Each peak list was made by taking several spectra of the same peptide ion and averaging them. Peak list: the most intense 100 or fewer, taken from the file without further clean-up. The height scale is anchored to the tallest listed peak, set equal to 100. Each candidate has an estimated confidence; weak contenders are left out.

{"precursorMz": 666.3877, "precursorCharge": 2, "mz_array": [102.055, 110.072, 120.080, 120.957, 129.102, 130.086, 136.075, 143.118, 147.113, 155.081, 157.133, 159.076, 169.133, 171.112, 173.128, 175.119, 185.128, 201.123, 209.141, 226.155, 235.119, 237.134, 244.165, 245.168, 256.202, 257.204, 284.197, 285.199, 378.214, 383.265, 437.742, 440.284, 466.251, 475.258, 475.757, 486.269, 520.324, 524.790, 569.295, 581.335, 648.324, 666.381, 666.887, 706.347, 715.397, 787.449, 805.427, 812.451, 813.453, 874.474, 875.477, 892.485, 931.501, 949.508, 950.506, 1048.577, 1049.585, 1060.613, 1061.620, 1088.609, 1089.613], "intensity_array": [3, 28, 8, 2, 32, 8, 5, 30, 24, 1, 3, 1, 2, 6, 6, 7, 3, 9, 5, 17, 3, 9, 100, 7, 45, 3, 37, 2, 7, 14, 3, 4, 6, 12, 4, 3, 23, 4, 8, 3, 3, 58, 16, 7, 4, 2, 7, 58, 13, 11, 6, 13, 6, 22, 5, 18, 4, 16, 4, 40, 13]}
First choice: [Carbamidomethyl]-LLVHPSTSPVPK
Confidence: confident
PTMs: carbamidomethylation on the N-terminus; Formula: C61H102N16O17; Theoretical neutral mass: 1330.7609 Da; Matched intensity: 91%; Backbone bonds with an ion: 8 of 11; Protein's organism: Escherichia coli; Order not shown by the fragments: S6-S8, P9-V10
Peak identities: 110.072 is Imm-H, 129.102 is y1-H2O, 130.086 is y1-NH3, 143.118 is a1, 147.113 is y1, 171.112 is b1, 209.141 is internal VH-CO, 226.155 is y2-H2O, 235.119 is internal HP, 237.134 is internal VH, 244.165 is y2, 245.168 is y2 M+1, 256.202 is a2, 257.204 is a2 M+1, 284.197 is b2, 285.199 is b2 M+1, 383.265 is b3, 437.742 is b8-H2O(2+), 440.284 is y4, 466.251 is y9-H2O(2+), 475.258 is y9(2+), 475.757 is y9(2+) M+1, 486.269 is b9-H2O(2+), 520.324 is b4, 524.790 is y10(2+), 569.295 is internal PSTSPV, 581.335 is y11(2+), 666.381 is prec(2+), 666.887 is prec(2+) M+1, 715.397 is y7, 787.449 is b7-H2O, 812.451 is y8, 813.453 is y8 M+1, 874.474 is b8-H2O, 875.477 is b8-H2O M+1, 892.485 is b8, 931.501 is y9-H2O, 949.508 is y9, 950.506 is y9 M+1, 1048.577 is y10, 1049.585 is y10 M+1, 1060.613 is a10, 1061.620 is a10 M+1, 1088.609 is b10, 1089.613 is b10 M+1

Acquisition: Sampled organism(s): Escherichia coli. These are HCD spectra.